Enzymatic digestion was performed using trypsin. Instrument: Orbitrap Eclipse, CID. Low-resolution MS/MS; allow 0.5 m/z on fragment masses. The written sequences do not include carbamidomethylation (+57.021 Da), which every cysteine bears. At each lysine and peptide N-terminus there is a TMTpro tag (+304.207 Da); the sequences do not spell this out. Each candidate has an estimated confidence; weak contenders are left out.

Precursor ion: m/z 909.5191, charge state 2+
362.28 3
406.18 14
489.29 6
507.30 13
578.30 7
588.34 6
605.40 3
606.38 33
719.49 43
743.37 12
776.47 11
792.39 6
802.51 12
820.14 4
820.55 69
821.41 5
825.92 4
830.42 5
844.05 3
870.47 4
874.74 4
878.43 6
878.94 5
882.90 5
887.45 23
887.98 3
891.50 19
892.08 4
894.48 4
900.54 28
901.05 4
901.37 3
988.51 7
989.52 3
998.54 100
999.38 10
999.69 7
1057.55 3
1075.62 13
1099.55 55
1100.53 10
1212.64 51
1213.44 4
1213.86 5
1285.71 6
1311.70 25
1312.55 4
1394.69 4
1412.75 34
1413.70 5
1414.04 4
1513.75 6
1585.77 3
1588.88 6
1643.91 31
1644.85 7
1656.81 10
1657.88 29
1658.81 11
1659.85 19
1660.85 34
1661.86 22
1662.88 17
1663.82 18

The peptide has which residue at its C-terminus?
Arginine, R.

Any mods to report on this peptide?
Modifications to report: none.

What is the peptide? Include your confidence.
TTVLTPASPLTAADR 0.99

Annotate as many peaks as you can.
406.18  b1
489.29  b2-H2O
507.30  b2
578.30  a3
588.34  b3-H2O
606.38  b3
719.49  b4
743.37  y7
802.51  b5-H2O
820.55  b5
821.41  b5 isotope
830.42  y8
900.54  p-H2O++
988.51  b7
989.52  b7 isotope
998.54  y10
999.38  y10 isotope
1057.55  b8-H2O
1075.62  b8
1099.55  y11
1100.53  y11 isotope
1212.64  y12
1213.44  y12 isotope
1285.71  b10
1311.70  y13
1312.55  y13 isotope
1394.69  y14-H2O
1412.75  y14
1413.70  y14 isotope
1643.91  b14
1644.85  b14 isotope

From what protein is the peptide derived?
DUF7455 domain-containing protein (KY5_5955c, A0A291QHQ0), residues 2 to 16; it is shared, with other genes numbering 1.

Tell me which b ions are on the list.
b1, b2, b3, b4, b5, b7, b8, b10 and b14.

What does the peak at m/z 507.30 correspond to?
The peak at m/z 507.30 is b2: the first 2 residues (TT), charge 1+.

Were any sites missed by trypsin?
It has none.